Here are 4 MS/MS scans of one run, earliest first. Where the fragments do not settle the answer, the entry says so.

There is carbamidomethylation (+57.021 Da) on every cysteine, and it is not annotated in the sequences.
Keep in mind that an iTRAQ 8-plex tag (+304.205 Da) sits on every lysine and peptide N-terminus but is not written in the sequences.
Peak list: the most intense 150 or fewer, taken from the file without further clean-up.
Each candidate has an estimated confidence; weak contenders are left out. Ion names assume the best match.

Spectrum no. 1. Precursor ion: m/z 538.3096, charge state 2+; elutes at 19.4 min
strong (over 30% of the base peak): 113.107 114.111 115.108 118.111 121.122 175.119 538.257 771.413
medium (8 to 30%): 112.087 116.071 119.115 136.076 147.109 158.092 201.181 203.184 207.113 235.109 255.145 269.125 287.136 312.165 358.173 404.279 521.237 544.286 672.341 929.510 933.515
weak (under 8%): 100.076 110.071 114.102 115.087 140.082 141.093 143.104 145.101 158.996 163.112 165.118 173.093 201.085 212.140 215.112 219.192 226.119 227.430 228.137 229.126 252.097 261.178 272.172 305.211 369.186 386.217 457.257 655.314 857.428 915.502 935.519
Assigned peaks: imm R-NH3 (112.09), reporter (113.11), reporter (114.10), reporter (114.11), reporter (115.11), reporter (118.11), reporter (119.12), reporter (121.12), y1-NH3 (158.09), y1 (175.12), y5^2 (229.13), y2-NH3 (255.15), internal QSA-H2O (269.13), y2 (272.17), internal QSA (287.14), intact tag (305.21), y3-NH3 (312.17), y4-NH3 (369.19), y4 (386.22), b1 (404.28), y5 (457.26), y6 (544.29), y7-NH3 (655.31), y7 (672.34)
Matches: {"VQSAGGPR": 0.90}

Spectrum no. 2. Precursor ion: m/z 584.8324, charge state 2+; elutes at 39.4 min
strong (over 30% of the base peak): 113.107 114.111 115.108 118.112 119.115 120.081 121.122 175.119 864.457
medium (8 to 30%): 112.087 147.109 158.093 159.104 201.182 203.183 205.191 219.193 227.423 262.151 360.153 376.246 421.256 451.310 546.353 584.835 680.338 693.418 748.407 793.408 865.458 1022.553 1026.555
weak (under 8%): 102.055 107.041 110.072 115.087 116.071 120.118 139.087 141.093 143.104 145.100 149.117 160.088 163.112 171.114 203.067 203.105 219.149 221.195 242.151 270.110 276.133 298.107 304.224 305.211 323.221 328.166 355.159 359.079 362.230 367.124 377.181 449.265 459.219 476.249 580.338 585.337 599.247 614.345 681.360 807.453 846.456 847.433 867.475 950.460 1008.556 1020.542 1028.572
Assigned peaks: imm R-NH3 (112.09), reporter (113.11), reporter (114.11), reporter (115.11), reporter (118.11), reporter (119.12), reporter (120.12), reporter (121.12), y1-NH3 (158.09), y1 (175.12), intact tag (305.21), y3-NH3 (360.15), b1 (376.25), y3 (377.18), y4-NH3 (459.22), y4 (476.25), b3 (546.35), precursor^2 (584.84), precursor^2 iso1 (585.34), y6 (680.34), b4 (693.42), y7 (793.41)
Matches: {"ALGFVSDR": 0.80}

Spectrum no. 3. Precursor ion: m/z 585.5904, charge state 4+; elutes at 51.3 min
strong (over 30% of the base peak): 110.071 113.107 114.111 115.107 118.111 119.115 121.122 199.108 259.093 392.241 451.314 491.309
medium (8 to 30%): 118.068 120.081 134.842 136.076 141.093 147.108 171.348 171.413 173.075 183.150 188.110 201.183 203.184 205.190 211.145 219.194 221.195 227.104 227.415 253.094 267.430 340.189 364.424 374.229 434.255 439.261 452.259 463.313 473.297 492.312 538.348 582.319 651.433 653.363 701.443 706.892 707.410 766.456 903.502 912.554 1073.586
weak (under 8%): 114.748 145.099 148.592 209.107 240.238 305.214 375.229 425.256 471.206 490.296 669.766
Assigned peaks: imm H (110.07), reporter (113.11), reporter (114.11), reporter (115.11), reporter (118.11), reporter (119.12), reporter (121.12), b1 (392.24), y1 (451.31), y5^2 (452.26), a2 (463.31), b2-H2O (473.30), b2 (491.31), b2 iso1 (492.31), y2 (538.35), y3 (651.43), b4 (701.44), y4 (766.46)
Matches: {"SVPLPEPLEVAHDLSK": 0.99}

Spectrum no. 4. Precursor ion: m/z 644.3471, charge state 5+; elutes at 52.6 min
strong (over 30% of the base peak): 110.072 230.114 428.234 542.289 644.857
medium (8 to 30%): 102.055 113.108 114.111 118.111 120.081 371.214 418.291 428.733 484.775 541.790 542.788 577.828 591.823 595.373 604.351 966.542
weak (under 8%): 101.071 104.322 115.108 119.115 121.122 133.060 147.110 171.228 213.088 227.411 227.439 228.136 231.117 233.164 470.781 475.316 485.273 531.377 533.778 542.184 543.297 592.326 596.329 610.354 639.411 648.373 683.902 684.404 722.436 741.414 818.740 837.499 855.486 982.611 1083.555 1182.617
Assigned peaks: nothing assigned
Matches: no reliable match

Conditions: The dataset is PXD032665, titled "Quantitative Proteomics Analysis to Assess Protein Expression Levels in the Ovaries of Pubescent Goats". Species: Capra hircus. Sample conditions: strain: Anhui white goat; material: ovary; itraq mix: prepubertal and pubertal ovaries. Peptides were produced with trypsin as the protease. Instrument = Q Exactive HF.